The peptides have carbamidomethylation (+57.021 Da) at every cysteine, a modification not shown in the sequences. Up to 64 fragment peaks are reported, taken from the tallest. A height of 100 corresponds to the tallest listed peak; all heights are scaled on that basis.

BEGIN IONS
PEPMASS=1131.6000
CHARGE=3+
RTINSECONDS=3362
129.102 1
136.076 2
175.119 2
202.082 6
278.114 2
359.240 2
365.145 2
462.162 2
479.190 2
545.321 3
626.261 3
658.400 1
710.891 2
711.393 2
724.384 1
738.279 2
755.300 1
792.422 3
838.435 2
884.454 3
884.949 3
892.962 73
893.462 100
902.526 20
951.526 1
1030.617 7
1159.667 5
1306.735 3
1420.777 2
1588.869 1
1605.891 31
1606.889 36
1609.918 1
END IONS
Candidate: RKKNLQYYDISAKSNYNFEKPFLWLAR
Estimated confidence: 90%
Molecular formula: C159H238N42O41; Calculated monoisotopic mass: 3391.7830 Da; Organism: Homo sapiens; Precursor neutral mass: 3391.778 Da; Order not shown by the fragments: R1-K13, S14-N15, P21-F22, L25-A26
Peak annotations:
m/z 136.076: immonium Y
m/z 175.119: y1
m/z 359.240: y3
m/z 365.145: SNY internal
m/z 479.190: SNYN internal
m/z 545.321: y4
m/z 658.400: y5
m/z 710.891: y11(2+)
m/z 711.393: y11(2+) iso1
m/z 792.422: y12(2+)
m/z 884.454: y14-17(2+)
m/z 884.949: y14-17(2+) iso1
m/z 892.962: y14(2+)
m/z 893.462: y14(2+) iso1
m/z 902.526: y7
m/z 1030.617: y8
m/z 1159.667: y9
m/z 1306.735: y10
m/z 1420.777: y11

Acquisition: Sample species: Homo sapiens. Fragmentation mode: HCD.